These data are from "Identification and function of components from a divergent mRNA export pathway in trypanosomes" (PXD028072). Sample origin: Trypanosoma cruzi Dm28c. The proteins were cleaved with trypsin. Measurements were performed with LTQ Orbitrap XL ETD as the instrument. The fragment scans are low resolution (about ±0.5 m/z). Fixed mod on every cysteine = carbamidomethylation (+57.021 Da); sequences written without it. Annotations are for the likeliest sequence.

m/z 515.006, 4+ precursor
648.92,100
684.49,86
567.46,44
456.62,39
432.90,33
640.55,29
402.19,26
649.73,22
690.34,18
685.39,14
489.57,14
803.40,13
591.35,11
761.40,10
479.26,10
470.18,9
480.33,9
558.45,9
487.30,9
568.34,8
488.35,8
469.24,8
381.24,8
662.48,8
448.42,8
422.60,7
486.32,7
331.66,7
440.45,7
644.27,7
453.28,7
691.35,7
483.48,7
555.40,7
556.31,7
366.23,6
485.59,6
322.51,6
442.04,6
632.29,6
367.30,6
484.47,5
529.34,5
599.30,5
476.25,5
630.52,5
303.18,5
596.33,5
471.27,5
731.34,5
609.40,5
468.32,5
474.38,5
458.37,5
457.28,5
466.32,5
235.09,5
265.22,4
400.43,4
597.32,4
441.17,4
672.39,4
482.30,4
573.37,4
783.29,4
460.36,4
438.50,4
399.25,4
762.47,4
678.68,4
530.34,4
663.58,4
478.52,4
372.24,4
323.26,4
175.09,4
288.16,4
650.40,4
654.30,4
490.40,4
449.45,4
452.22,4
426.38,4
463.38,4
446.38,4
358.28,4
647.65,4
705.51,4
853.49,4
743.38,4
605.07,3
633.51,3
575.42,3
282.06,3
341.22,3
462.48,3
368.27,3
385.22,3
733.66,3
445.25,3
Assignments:
mz,ion
175.09,y(1)
303.18,y(2)
529.34,y(4)
644.27,y(5)
731.34,y(6)
567.46,y(9)++
648.92,y(10)++
432.90,y(10)+++
684.49,y(11)++
456.62,y(11)+++
489.57,y(12)+++
591.35,b(5)
690.34,b(6)
761.40,b(7)
381.24,b(7)++
558.45,y(9)-H2O++
487.30,b(4)-NH3
691.35,b(6) isotope
762.47,b(7) isotope
Possible peptides:
1. FKEVSVAYECLSDPEKR - 0.99
Monoisotopic mass: 2055.9935 Da; Backbone bonds with an ion: 9 of 16; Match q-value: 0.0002; From protein: Heat shock protein DNAJ (TCDM_08977, V5BFK5); Position in protein: 47-63; Taxon: Trypanosoma cruzi; Precursor neutral mass: 2055.995 Da